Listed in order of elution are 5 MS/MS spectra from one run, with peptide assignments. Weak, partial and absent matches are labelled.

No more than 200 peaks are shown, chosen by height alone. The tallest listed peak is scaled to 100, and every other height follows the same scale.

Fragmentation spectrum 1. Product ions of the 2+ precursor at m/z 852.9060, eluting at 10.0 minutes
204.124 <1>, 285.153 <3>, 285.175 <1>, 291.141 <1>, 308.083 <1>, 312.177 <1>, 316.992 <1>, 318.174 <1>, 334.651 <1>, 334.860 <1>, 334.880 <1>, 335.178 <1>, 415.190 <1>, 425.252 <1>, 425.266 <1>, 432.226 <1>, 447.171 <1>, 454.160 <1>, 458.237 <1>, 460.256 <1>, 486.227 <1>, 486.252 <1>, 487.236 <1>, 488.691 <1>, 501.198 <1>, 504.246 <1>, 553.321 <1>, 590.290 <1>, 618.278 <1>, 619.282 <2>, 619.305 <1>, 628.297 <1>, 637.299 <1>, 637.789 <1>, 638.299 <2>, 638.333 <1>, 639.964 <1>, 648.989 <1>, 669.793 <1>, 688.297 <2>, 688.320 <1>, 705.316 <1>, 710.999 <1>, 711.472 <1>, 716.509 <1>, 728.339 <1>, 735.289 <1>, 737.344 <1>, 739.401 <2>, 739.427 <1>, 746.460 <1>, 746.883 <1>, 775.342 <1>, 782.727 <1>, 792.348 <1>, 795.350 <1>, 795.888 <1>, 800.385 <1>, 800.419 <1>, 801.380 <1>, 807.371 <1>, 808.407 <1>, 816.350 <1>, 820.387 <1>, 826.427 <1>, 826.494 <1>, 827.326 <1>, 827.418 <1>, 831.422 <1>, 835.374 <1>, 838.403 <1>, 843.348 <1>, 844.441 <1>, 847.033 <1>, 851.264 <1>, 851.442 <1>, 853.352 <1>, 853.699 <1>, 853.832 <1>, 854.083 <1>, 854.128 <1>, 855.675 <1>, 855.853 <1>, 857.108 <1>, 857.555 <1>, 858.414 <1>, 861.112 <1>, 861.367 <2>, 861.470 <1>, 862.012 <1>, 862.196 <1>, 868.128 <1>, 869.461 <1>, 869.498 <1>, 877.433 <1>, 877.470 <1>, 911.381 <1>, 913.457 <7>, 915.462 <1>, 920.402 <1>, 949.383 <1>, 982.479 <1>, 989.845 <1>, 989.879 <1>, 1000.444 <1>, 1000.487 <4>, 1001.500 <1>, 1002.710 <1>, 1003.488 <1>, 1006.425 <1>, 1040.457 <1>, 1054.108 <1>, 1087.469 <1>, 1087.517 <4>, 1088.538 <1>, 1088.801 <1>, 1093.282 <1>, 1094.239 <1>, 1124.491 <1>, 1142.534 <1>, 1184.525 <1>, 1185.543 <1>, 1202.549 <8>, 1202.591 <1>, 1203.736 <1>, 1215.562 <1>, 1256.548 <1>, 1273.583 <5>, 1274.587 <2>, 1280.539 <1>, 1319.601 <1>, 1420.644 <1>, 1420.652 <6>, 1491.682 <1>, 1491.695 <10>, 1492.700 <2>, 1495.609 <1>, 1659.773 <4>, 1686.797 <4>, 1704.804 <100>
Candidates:
  (+57.02)-GVAFADSSSSWQLHR - 0.70
Annotation:
| m/z | ion |
|---|---|
| 285.15 | b3 |
| 312.18 | y2 |
| 425.27 | y3 |
| 432.23 | b4 |
| 553.32 | y4 |
| 590.29 | a6 |
| 618.28 | b6 |
| 628.30 | y11-H2O++ |
| 637.30 | y11++ |
| 705.32 | b7 |
| 737.34 | y13-H2O++ |
| 739.40 | y5 |
| 792.35 | b8 |
| 795.89 | y14++ |
| 808.41 | y6-H2O |
| 826.43 | y6 |
| 861.37 | b9-H2O |
| 913.46 | y7 |
| 982.48 | y8-H2O |
| 1000.49 | y8 |
| 1087.52 | y9 |
| 1184.53 | y10-H2O |
| 1185.54 | y10-NH3 |
| 1202.55 | y10 |
| 1256.55 | y11-NH3 |
| 1273.58 | y11 |
| 1274.59 | y11 isotope |
| 1280.54 | b12 |
| 1420.65 | y12 |
| 1491.70 | y13 |
| 1492.70 | y13 isotope |
| 1704.80 | p |

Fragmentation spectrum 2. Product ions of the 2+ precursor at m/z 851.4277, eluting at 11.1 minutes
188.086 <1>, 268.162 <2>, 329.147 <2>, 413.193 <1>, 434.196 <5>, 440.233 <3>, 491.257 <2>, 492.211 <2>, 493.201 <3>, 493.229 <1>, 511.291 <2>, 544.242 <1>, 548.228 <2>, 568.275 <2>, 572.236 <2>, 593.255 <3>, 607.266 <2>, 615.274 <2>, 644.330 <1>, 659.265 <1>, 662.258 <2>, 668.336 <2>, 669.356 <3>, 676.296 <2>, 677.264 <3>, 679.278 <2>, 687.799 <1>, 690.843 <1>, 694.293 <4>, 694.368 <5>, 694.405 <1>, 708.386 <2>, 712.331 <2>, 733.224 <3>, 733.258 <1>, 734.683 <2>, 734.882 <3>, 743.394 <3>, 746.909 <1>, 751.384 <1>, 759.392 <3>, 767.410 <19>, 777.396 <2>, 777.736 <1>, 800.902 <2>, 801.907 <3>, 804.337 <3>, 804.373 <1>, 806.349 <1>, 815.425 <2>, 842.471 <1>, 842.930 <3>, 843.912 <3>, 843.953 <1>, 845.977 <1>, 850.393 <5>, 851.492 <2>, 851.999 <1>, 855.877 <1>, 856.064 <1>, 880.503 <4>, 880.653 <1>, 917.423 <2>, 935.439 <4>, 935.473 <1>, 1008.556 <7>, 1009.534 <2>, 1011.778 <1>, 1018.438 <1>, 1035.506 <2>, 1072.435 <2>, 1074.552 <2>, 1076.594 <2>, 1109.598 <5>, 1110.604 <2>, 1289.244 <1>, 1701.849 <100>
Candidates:
  TDVNYTQLVDLH(+57.02)AR - 0.70
Annotation:
| m/z | ion |
|---|---|
| 440.23 | y3 |
| 593.26 | b5 |
| 668.34 | y5 |
| 676.30 | b6-H2O |
| 677.26 | b6-NH3 |
| 694.29 | b6 |
| 734.88 | y12-NH3++ |
| 743.39 | y12++ |
| 767.41 | y6 |
| 800.90 | y13++ |
| 804.34 | b7-H2O |
| 842.93 | p-NH3++ |
| 880.50 | y7 |
| 917.42 | b8-H2O |
| 935.44 | b8 |
| 1008.56 | y8 |
| 1109.60 | y9 |
| 1110.60 | y9 isotope |
| 1701.85 | p |

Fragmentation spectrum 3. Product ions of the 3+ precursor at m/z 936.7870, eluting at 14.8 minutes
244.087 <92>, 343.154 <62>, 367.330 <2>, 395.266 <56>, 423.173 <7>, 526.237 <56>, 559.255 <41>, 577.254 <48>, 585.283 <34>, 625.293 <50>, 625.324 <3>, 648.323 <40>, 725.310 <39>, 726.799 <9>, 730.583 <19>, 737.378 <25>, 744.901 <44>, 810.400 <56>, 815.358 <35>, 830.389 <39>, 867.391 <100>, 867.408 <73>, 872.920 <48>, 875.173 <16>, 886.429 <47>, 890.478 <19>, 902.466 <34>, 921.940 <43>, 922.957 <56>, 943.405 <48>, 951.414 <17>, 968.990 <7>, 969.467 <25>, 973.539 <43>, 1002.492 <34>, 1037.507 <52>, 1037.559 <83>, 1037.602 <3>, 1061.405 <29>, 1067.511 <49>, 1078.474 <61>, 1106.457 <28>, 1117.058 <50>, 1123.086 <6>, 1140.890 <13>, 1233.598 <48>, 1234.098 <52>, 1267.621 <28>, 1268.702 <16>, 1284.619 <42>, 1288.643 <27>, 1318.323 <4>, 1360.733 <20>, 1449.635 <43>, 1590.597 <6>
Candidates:
  (+57.02)-DAVYAVSC(+57.02)HPYQPLIAVGSVC(+57.02)GM(+15.99)IK - 0.35
Annotation:
| m/z | ion |
|---|---|
| 395.27 | internal-PLIA |
| 526.24 | internal-HPYQ |
| 559.26 | b5-H2O |
| 577.25 | b5 |
| 744.90 | y14++ |
| 810.40 | y7 |
| 867.41 | y8 |
| 886.43 | b15++ |
| 921.94 | b16++ |
| 1037.51 | y10 |
| 1233.60 | y22++ |
| 1234.10 | y22++ isotope |
| 1360.73 | y13 |

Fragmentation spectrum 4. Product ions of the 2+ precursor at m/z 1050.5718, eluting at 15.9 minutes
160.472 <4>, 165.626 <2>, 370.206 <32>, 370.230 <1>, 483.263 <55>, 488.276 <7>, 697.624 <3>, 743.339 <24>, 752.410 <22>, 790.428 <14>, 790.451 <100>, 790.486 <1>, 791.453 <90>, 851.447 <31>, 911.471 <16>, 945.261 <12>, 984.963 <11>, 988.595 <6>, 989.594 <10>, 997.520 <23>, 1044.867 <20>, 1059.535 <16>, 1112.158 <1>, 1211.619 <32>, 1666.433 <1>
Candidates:
  (+57.02)-VVNQGTLLDDVVPPINPPR - 0.40
Annotation:
| m/z | ion |
|---|---|
| 370.21 | b3 |
| 483.26 | y4 |
| 790.45 | y7 |
| 791.45 | y7 isotope |
| 988.60 | y9 |
| 997.52 | b9 |
| 1211.62 | b11 |

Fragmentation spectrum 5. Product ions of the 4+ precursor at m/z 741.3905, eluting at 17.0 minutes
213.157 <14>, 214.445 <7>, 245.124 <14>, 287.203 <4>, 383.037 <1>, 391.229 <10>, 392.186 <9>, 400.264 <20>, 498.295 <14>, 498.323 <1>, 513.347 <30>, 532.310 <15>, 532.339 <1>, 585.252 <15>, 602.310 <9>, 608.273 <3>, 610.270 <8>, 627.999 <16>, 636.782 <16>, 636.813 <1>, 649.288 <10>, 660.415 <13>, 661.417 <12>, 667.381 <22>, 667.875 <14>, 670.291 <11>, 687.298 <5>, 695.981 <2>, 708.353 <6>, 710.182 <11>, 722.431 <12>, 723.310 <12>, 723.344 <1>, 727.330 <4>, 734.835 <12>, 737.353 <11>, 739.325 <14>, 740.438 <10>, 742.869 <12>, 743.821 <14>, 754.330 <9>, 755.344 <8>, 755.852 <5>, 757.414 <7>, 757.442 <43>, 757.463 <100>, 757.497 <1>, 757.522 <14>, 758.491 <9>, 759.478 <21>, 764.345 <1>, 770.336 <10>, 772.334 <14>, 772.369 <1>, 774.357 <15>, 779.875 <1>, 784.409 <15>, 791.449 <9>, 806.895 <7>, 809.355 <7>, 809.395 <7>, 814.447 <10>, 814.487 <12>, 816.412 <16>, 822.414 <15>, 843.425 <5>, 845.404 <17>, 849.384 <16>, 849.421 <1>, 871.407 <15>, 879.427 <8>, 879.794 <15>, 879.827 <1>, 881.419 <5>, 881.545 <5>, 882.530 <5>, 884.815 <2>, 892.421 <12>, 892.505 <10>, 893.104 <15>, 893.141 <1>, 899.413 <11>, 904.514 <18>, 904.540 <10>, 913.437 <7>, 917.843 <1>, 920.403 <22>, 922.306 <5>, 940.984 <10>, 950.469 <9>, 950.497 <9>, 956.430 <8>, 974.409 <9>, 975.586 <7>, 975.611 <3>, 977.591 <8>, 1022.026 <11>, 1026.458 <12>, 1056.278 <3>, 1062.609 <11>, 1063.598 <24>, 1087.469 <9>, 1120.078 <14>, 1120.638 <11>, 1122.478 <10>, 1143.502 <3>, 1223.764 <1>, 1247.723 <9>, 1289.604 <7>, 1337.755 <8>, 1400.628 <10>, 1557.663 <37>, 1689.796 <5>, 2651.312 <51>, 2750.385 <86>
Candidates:
  LVVWDIH(+57.02)YPSSTSSSAISAFPFIKPR - 0.40
  LVVWD(+57.02)IHYPSSTSSSAISAFPFIKPR - 0.20
  (+57.02)-LVVWDIHYPSSTSSSAISAFPFIKPR - 0.10
Annotation for the first candidate:
| m/z | ion |
|---|---|
| 213.16 | b2 |
| 400.26 | y3 |
| 513.35 | y4 |
| 660.42 | y5 |
| 667.38 | y12++ |
| 757.46 | y6 |
| 822.41 | y22+++ |
| 904.54 | y7 |
| 950.50 | y25+++ |
| 1022.03 | y19++ |
| 1062.61 | y9 |
| 2651.31 | y23 |
| 2750.39 | y24 |

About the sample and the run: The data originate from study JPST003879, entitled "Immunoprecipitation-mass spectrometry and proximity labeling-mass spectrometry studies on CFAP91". Sampled organism(s): Mus musculus. The study asks which proteins interact with or lie close to the radial spoke 3 protein CFAP91 in mouse testis and sperm. Testis lysates from wild-type mice and from Cfap91 knockout mice rescued with a CFAP91-BioID2-3xFLAG transgene were immunoprecipitated with anti-FLAG. Sperm from the same genotypes were biotin-labelled and streptavidin pull-downs were analysed by LC-MS/MS. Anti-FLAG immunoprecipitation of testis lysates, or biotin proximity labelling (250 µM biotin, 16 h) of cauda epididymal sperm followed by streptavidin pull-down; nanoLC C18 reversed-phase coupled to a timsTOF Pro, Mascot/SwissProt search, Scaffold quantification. The digesting enzyme was trypsin.